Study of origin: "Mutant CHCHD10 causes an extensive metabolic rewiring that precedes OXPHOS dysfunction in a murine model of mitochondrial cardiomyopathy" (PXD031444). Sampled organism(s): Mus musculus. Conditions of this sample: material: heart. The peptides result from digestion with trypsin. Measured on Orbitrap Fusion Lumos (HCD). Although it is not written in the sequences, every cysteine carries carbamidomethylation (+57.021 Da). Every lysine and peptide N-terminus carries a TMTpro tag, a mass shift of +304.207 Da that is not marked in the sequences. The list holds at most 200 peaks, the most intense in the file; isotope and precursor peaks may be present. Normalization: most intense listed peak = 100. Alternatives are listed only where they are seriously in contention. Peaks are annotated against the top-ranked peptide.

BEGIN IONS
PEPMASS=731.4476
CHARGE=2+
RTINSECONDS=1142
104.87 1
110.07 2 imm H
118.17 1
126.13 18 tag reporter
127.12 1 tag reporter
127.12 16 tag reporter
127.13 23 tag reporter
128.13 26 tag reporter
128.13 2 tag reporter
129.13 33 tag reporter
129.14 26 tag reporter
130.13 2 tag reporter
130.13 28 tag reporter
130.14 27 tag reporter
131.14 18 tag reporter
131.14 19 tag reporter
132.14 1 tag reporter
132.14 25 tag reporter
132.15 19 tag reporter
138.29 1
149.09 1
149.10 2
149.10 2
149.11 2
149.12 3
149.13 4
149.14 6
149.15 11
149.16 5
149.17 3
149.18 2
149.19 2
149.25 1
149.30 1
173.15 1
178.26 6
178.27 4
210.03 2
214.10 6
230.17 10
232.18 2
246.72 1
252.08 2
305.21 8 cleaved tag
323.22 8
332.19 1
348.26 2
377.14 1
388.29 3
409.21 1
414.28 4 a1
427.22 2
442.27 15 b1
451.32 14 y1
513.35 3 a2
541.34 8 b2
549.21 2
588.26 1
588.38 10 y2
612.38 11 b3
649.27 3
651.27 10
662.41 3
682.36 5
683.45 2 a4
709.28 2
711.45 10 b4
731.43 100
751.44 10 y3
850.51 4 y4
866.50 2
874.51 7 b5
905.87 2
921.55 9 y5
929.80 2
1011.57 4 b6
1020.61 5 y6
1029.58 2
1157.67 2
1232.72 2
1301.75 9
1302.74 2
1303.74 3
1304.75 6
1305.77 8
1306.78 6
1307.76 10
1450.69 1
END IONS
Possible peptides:
1. HVAVYHK - 99%
Mods: only the fixed ones | Molecular formula: C56[13C]14H110N14[15N]4O15 | Mass error: +3.9 ppm | Intensity explained: 59% | From protein: Carnitine O-palmitoyltransferase 1, muscle isoform (Cpt1b, Q924X2) | Species: Mus musculus